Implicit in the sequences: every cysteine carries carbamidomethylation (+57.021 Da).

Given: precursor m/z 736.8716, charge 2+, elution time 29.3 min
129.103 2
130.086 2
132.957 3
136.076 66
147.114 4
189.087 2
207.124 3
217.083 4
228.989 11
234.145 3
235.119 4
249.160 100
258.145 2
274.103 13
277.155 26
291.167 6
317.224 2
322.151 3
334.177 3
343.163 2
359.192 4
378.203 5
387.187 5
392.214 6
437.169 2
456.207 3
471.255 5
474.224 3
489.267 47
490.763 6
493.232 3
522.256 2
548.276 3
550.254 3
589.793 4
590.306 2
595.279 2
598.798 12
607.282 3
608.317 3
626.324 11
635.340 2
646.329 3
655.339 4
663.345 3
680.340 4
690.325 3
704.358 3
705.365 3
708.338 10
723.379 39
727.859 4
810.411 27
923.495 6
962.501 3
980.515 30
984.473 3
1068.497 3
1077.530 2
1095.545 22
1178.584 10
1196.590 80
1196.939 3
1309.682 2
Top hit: YLTN(deam)GLSPHPTGSK
Match probability: 99%
Close rivals: none in contention
Precursor mass error: -1.4 ppm
Intensity explained: 90%
Backbone bonds with an ion: 13 of 13
Order not fixed by the main ion series: none
Peak assignments: y1-H2O = 129.10, y1-NH3 = 130.09, Y immonium = 136.08, y1 = 147.11, internal TN(deam)-CO = 189.09, internal PH-CO = 207.12, internal TN(deam) = 217.08, y2 = 234.15, internal PH = 235.12, a2 = 249.16, internal GLS = 258.15, internal TN(deam)G = 274.10, b2 = 277.16, y3 = 291.17, internal SPH = 322.15, internal PTGS = 343.16, b3 = 378.20, internal LTN(deam)G = 387.19, y4 = 392.21, y5-H2O = 471.26, y5 = 489.27, y10++ = 490.76, b4 = 493.23, a5 = 522.26, y11++ = 548.28, b5 = 550.25, y12-H2O++ = 589.79, y12++ = 598.80, y6-H2O = 608.32, y6 = 626.32, y13-H2O++ = 646.33, y13++ = 655.34, y7-H2O = 705.37, y7 = 723.38, parent-H2O++ = 727.86, y8 = 810.41, y9 = 923.50, y10-H2O = 962.50, y10 = 980.52, b9 = 984.47, y11-H2O = 1077.53, y11 = 1095.55, y12-H2O = 1178.58, y12 = 1196.59, y13 = 1309.68

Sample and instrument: Sample conditions: organism: Metallosphaera javensis; material: whole cells; treatment: none (host monoculture). Enzyme used for proteolysis: trypsin. For these measurements the instrument was Orbitrap Exploris 480 and fragmentation was done by HCD.